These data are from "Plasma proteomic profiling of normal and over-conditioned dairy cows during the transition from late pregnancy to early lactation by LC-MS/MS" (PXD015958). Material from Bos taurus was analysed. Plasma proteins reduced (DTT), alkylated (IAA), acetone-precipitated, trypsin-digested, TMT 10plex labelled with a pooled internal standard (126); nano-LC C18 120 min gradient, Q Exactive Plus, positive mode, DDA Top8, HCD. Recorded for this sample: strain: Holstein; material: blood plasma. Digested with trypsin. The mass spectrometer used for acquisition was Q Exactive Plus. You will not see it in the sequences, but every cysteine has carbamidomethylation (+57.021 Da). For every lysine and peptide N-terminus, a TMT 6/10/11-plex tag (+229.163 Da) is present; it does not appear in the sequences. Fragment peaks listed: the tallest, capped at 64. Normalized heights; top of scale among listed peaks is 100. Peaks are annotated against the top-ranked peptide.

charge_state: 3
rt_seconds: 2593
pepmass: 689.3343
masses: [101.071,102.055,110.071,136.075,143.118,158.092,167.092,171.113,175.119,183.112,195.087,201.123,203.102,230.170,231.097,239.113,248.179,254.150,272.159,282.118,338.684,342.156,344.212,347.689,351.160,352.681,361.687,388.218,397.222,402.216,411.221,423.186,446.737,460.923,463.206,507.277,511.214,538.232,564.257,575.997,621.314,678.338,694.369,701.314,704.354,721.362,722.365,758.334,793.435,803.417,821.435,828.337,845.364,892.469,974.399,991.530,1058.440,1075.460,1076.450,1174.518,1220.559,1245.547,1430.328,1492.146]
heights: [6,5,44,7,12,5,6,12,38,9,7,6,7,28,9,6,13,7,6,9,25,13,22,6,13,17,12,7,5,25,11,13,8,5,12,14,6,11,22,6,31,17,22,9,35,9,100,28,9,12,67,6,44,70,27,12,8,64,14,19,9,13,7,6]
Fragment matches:
mz,ion
101.071,Imm-Q
102.055,Imm-E
110.071,Imm-H
136.075,Imm-Y
143.118,internal VA-CO
158.092,y1-NH3
167.092,internal GH-CO
171.113,internal VA
175.119,y1
183.112,internal TV-H2O
195.087,internal GH
201.123,internal TV
203.102,internal TE-CO
230.170,whole tag
231.097,internal TE
239.113,internal HT
254.150,internal TVA-H2O
272.159,internal TVA
282.118,internal SGH
342.156,y5-H2O++
344.212,b1
351.160,y5++
423.186,y7++
463.206,y3
507.277,b2
538.232,y9++
564.257,y4
621.314,b4
694.369,a5
701.314,y5
704.354,b5-H2O
722.365,b5
758.334,y6
793.435,a6
803.417,b6-H2O
821.435,b6
828.337,y7-NH3
845.364,y7
892.469,b7
974.399,y8
991.530,b8
1058.440,y9-NH3
1075.460,y9
1174.518,y10
1245.547,y11
Suggested sequence: NYGGTVAVTESGHTCQR
Assignment confidence: very strong
Mods: only the fixed ones | Calculated monoisotopic mass: 2064.9850 Da | Matched intensity: 82% | Cleavages seen: 14 of 16 | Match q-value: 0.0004 | From protein: Plasminogen (PLG, P06868) | Species: Bos taurus | Neutral mass: 2064.981 Da | Residues whose order the peaks leave open: C15-Q16